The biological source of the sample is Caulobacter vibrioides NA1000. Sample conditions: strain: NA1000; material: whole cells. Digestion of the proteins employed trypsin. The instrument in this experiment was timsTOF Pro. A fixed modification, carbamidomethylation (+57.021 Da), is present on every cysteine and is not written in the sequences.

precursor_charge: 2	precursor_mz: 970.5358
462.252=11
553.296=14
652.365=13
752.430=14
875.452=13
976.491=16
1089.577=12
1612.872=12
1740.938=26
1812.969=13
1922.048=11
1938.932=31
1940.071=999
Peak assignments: 462.252: y4, 875.452: y8, 976.491: y9 +T, 1089.577: y10 +L, 1740.938: y16, 752.430: b7, 1940.071: p
Peptide: KAPVQEVVLTGDQIDLSK, probable
PTMs: none
Formula: C85H146N22O29
Share of listed intensity explained: 92%
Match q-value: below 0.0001
Neutral mass: 1939.057 Da